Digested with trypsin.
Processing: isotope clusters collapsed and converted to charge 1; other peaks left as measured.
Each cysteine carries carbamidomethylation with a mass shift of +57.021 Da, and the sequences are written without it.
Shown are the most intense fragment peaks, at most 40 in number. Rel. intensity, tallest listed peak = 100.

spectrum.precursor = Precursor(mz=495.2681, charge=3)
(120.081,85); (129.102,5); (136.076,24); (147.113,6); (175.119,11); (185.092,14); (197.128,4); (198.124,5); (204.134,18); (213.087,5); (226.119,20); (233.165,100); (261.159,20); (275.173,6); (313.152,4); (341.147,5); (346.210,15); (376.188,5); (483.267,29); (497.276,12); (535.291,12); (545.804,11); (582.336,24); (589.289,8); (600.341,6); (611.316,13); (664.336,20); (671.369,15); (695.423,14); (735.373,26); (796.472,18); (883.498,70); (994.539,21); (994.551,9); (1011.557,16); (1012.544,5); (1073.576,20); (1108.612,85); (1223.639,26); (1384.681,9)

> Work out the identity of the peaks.
147.113	y1+ +K
204.134	y2+ +G
275.173	y3+ +A
346.210	y4+ +A
483.267	y5+ +H
582.336	y6+ +V
695.423	y7+ +L
796.472	y8+ +T
883.498	y9+ +S
1011.557	y10+ +Q
1108.612	y11+ +P
1223.639	y12+ +D
261.159	b2+ +FI
376.188	b3+ +D
129.102	y1-H2O+
994.539	y10-NH3+
497.276	y10-H2O++
545.804	y11-H2O++
233.165	a2+
185.092	int(DP-CO)
198.124	int(PQ-CO)
213.087	int(DP)
226.119	int(PQ)
313.152	int(PQS)
341.147	int(DPQ)
120.081	immonium F

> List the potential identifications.
  FIDPQSTLVHAAGK 99%

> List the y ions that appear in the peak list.
y1, y2, y3, y4, y5, y6, y7, y8, y9, y10, y11 and y12.

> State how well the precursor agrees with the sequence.
Against the calculated m/z of 495.2683, the error is -0.4 ppm.